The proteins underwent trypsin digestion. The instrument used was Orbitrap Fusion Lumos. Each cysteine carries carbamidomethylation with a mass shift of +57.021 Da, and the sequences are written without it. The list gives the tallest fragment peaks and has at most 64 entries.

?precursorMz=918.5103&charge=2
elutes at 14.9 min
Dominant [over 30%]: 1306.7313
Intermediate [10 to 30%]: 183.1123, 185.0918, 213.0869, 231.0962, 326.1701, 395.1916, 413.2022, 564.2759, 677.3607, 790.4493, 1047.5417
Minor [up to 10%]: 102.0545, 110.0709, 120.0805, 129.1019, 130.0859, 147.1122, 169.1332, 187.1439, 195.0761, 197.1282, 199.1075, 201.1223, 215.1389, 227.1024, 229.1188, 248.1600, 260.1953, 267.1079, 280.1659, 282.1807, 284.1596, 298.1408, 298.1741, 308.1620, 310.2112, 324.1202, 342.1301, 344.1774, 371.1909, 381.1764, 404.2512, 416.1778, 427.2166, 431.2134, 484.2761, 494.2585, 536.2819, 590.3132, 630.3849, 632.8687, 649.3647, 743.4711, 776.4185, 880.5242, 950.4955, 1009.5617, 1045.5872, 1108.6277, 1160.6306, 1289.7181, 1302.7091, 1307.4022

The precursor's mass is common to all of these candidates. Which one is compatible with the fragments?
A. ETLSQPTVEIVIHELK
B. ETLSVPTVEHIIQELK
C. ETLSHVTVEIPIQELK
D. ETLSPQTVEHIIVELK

B, that is, ETLSVPTVEHIIQELK.

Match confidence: 0.99
Fragment matches: 102.0545 a1 | 110.0709 imm H | 129.1019 y1-H2O | 130.0859 y1-NH3 | 147.1122 y1 | 169.1332 internal VP-CO | 183.1123 internal LS-H2O | 187.1439 internal TL-CO | 197.1282 internal VP | 199.1075 internal PT | 201.1223 internal LS | 213.0869 b2-H2O | 215.1389 internal TL | 229.1188 internal VE | 231.0962 b2 | 260.1953 y2 | 267.1079 internal EH | 280.1659 internal VPT-H2O | 284.1596 internal SVP | 298.1741 internal VPT | 326.1701 b3-H2O | 344.1774 b3 | 371.1909 internal IQE | 413.2022 b4-H2O | 427.2166 internal PTVE | 431.2134 b4 | 484.2761 internal IIQE | 564.2759 internal PTVEH | 630.3849 y5 | 677.3607 internal PTVEHI | 743.4711 y6 | 880.5242 y7 | 1009.5617 y8 | 1108.6277 y9 | 1289.7181 y11-NH3 | 1306.7313 y11